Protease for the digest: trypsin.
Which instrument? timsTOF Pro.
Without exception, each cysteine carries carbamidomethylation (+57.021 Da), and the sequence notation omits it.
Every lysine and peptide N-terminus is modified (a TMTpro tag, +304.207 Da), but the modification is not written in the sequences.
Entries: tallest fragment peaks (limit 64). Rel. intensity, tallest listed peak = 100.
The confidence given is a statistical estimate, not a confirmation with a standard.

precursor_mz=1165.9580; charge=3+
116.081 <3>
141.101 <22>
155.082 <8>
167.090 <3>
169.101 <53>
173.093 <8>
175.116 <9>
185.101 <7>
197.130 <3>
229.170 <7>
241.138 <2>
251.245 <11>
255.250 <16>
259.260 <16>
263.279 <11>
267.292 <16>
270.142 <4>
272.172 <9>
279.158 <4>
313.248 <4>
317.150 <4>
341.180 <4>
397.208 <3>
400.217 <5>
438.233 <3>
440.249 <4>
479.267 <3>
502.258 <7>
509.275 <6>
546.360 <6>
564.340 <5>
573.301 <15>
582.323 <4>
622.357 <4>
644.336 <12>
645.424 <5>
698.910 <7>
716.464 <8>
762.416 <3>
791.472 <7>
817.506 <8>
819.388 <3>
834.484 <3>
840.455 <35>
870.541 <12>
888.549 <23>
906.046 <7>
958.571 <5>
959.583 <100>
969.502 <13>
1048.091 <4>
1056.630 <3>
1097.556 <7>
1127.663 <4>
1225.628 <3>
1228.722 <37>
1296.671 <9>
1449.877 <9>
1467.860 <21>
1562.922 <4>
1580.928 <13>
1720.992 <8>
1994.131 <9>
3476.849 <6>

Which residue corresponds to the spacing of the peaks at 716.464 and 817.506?
Observed 101.042, residue mass 101.048, matched to threonine (T).

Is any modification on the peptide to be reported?
Nope.

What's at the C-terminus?
The residue is arginine (R).

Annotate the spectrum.
m/z 175.12: y(1) +R
m/z 272.17: y(2) +P
m/z 502.26: y(4) +TE
m/z 573.30: y(5) +A
m/z 644.34: y(6) +A
m/z 840.46: y(8) +PV
m/z 969.50: y(9) +E
m/z 1097.56: y(10) +Q
m/z 1225.63: y(11) +Q
m/z 1296.67: y(12) +A
m/z 546.36: b(3) +AVA
m/z 645.42: b(4) +V
m/z 716.46: b(5) +A
m/z 817.51: b(6) +T
m/z 888.55: b(7) +A
m/z 959.58: b(8) +A
m/z 1056.63: b(9) +P
m/z 1127.66: b(10) +A
m/z 1228.72: b(11) +T
m/z 1467.86: b(14) +PAA
m/z 1580.93: b(15) +I
m/z 870.54: b(7)-H2O
m/z 1562.92: b(15)-H2O
m/z 1720.99: b(17)-H2O
m/z 1994.13: b(20)-H2O
m/z 155.08: int. AT-H2O
m/z 173.09: int. AT
m/z 197.13: int. PV
m/z 341.18: int. TAAP
m/z 397.21: int. EPVA
m/z 438.23: int. PATPA
m/z 440.25: int. PAAIS
m/z 509.28: int. PATPAA

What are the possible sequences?
#1 AVAVATAAPATPAAISAATTTSAQQEPVAATEPR: very strong